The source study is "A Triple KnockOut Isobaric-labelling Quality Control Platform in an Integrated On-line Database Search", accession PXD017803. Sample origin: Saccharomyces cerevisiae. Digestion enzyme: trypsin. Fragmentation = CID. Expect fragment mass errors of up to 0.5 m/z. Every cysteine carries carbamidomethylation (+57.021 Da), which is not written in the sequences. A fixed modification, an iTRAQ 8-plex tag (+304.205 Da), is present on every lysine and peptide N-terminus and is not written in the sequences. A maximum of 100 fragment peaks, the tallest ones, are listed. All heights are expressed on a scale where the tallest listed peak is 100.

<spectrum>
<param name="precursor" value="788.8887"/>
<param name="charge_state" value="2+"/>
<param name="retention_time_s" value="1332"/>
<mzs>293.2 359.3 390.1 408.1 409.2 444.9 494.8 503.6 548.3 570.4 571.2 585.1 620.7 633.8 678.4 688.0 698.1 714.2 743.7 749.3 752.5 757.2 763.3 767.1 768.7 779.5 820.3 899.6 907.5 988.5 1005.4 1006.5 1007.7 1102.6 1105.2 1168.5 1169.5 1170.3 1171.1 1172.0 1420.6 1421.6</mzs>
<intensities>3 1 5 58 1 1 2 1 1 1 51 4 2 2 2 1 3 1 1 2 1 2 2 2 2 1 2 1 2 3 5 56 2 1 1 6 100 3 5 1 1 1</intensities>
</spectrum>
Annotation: 293.2: y2-H2O+, 390.1: y3-H2O+, 408.1: y3+, 409.2: y3+ 13C, 571.2: y4+, 757.2: y6+, 907.5: b6+, 988.5: b7-H2O+, 1006.5: b7+, 1169.5: b8+
Hits:
1. DLSEASVYPEY (prob. 99%)
PTMs: only the fixed ones
Share of listed intensity explained: 82%
Bond coverage: 4 of 10
Observed mass: 1575.763 Da
Termini: one end was not made by the enzyme
Residues whose order the peaks leave open: D1-A5, P9-Y11